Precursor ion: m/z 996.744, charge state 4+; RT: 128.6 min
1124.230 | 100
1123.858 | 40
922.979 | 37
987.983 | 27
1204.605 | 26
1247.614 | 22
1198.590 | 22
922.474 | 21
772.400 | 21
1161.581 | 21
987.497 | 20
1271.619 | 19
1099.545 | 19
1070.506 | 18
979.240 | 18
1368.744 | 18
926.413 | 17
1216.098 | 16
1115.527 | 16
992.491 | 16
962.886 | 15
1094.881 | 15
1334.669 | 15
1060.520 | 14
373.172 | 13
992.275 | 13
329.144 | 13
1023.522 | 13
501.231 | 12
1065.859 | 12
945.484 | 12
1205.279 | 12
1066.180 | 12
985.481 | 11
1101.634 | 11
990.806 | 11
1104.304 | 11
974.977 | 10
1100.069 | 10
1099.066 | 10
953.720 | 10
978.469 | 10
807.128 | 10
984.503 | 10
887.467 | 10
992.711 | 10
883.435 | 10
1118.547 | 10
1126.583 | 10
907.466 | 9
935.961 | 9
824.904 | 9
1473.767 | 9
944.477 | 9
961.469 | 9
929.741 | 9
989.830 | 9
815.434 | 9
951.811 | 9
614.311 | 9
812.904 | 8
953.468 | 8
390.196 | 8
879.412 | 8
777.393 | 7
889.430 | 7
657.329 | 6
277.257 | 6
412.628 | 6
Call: ATAEQISSQTGN(deam)KVHAIQC(cam)DVRDPDMVQNTVSELIK - 0.25; or ATAEQISSQ(deam)TGNKVHAIQC(cam)DVRDPDMVQNTVSELIK - 0.05; or ATAEQISSQTGNKVHAIQC(cam)DVRDPDMVQN(deam)TVSELIK - 0.05; or anything else - 0.65
The site of the modification is ambiguous.
Peak assignments, assuming the first:
- y13, 1473.767
- y16²⁺, 922.474
- y21²⁺, 1216.098
- y26³⁺, 989.830
- y27³⁺, 1023.522
- y28³⁺, 1066.180
- y30³⁺, 1124.230
- y32³⁺, 1204.605
- y33³⁺, 1247.614
- y33⁴⁺, 935.961
- y34⁴⁺, 953.720
- b4, 373.172
- b5, 501.231
- b6, 614.311
- b15²⁺, 777.393
- b16²⁺, 812.904
- b22²⁺, 1198.590
- y19-NH3²⁺, 1115.527
- p-NH3⁴⁺, 992.491
- AEQ internal, 329.144
- y16²⁺ iso1, 922.979

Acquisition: Species in the dataset: Homo sapiens and Mus musculus. The digestion used trypsin. Spectra from Q Exactive.